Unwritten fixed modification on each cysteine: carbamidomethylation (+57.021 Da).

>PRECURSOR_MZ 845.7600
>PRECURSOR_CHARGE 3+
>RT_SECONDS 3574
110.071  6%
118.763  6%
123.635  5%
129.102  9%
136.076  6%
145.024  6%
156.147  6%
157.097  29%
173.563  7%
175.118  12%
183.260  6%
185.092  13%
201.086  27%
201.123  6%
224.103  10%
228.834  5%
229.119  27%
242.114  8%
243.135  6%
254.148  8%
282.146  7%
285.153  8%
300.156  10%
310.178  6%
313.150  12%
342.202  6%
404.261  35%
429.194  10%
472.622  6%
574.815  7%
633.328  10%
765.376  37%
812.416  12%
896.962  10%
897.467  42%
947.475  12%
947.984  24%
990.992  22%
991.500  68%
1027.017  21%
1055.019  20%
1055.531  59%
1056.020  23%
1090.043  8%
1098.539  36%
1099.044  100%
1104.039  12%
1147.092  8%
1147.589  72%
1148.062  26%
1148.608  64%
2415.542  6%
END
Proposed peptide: AAVPSGASTGIYEALELRDN[+0.9840]DKTR (0.30)
Measured neutral mass: 2534.258 Da
Annotated peaks:
175.118,y1
404.261,y3
1147.589,y9
812.416,y13 2+
897.467,y15 2+
947.984,y16 2+
991.500,y17 2+
1027.017,y18 2+
1055.531,y19 2+
1099.044,y20 2+
1090.043,y20-H2O 2+
157.097,int PS-CO
185.092,int PS
201.086,int EA
224.103,int PSG-H2O
242.114,int PSG
243.135,int LE
313.150,int PSGA
136.076,imm Y

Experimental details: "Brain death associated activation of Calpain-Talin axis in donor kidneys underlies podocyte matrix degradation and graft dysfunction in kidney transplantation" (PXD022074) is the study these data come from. The sample material stems from Homo sapiens. The sample: run type: fraction series; material: kidney cortex biopsy, pooled; fraction: gel slice 14. The peptides come from proteins digested with trypsin. The instrument was Q Exactive HF.